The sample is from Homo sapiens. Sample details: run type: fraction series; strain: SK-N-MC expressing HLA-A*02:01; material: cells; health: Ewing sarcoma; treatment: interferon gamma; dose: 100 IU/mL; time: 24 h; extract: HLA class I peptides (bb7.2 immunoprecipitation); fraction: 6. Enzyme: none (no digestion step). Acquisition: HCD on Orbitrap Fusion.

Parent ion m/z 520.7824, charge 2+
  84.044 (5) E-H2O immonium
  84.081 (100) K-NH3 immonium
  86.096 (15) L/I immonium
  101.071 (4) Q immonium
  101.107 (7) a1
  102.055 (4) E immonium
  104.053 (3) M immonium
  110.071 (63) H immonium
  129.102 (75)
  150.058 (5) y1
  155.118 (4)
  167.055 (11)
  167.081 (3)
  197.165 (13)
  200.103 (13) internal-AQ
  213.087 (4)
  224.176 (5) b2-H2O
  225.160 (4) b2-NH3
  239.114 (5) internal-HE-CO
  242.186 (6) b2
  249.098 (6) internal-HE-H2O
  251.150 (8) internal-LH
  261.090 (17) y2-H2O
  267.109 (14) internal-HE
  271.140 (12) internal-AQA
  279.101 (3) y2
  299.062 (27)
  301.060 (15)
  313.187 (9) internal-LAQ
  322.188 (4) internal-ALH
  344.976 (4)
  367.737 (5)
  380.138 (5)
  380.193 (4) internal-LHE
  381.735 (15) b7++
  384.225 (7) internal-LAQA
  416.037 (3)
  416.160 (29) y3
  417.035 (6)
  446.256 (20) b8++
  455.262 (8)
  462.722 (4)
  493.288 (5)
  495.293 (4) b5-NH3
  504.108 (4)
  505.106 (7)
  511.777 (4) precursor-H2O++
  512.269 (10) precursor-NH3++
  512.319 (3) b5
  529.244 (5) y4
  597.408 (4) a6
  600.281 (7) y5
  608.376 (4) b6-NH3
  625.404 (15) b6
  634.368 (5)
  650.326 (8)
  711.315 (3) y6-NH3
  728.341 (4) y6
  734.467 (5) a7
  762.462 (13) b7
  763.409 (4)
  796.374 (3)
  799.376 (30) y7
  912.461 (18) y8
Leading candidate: KLAQALHEM (very high, 99%)
Elemental formula: C45H77N13O13S; Calculated mass: 1039.5485 Da; Error: +1.7 ppm; Explained intensity: 70%; Protein match: Lamin-B1 (LMNB1, P20700); Location: 241-249; Protein's organism: Homo sapiens; Precursor neutral mass: 1039.550 Da; Residues the ladder does not order: none